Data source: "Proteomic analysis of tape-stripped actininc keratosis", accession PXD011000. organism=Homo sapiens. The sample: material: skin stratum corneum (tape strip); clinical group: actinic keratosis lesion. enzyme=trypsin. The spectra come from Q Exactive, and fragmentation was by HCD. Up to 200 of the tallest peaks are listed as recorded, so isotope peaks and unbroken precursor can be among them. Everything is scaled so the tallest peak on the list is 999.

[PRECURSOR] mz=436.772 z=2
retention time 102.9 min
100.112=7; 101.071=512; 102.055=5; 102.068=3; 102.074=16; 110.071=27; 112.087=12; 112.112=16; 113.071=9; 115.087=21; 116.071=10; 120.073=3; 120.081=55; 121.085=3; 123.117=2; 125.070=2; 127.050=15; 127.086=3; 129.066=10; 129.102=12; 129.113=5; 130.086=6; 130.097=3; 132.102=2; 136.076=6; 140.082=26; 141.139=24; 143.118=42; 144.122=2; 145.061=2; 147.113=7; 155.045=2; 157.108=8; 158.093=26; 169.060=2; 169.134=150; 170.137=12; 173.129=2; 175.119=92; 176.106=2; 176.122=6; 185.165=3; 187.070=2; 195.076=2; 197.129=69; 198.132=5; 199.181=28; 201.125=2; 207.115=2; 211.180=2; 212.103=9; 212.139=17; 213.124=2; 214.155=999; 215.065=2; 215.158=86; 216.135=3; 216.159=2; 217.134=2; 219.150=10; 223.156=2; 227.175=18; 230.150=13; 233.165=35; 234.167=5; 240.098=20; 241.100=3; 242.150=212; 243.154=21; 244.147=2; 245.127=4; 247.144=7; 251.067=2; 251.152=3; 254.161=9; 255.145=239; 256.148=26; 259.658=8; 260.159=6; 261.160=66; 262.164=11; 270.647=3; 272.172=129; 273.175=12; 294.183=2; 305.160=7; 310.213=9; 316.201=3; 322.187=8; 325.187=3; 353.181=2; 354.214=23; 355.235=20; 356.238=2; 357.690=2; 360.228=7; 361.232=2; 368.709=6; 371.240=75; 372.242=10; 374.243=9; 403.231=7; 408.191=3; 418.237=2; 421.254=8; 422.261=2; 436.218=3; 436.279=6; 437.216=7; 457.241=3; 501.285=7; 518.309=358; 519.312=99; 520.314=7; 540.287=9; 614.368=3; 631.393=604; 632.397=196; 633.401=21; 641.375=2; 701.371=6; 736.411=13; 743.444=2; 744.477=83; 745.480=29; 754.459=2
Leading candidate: [+57.0215]-ALLFVPR
Conf.: 90%
Not ruled out: -
Modified residues: carbamidomethylation on the N-terminus
Monoisotopic mass: 871.5280 Da
Intensity explained: 90%
Backbone bonds with an ion: 6 of 6
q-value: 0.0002
Annotated peaks: a2 214.155, y5 631.393, a1 101.071, y4 518.309, y2-NH3 255.145, b2 242.150, y5 isotope 632.397, int VP-CO 169.134, y2 272.172, y4 isotope 519.312, y1 175.119, a2 isotope 215.158, y6 744.477, y3 371.240, int VP 197.129, int LF 261.160, imm(F) 120.081, int LF-CO 233.165, y6 isotope 745.480, int LL-CO 199.181, y2-NH3 isotope 256.148, y1-NH3 158.093, y3-NH3 354.214, y5 2nd isotope 633.401, b2 isotope 243.154, b3 355.235, int LL 227.175, a1 isotope 102.074, y2 isotope 273.175, int VP-CO isotope 170.137, imm(R-NH3) 112.087, int LF isotope 262.164, y3 isotope 372.242, int FV-CO 219.150, b1 129.066, y2-H2O 254.161, int LLF 374.243, y4²⁺ 259.658, y1-H2O 157.108, int LFV 360.228, y4 2nd isotope 520.314, y4-NH3 501.285, int FV 247.144, y4²⁺ isotope 260.159, y1 isotope 176.122, int VP isotope 198.132, int LF-CO isotope 234.167, imm(R) 129.113, y5-NH3 614.368, y5²⁺ 316.201, imm(F) isotope 121.085, b3 isotope 356.238, int LFV isotope 361.232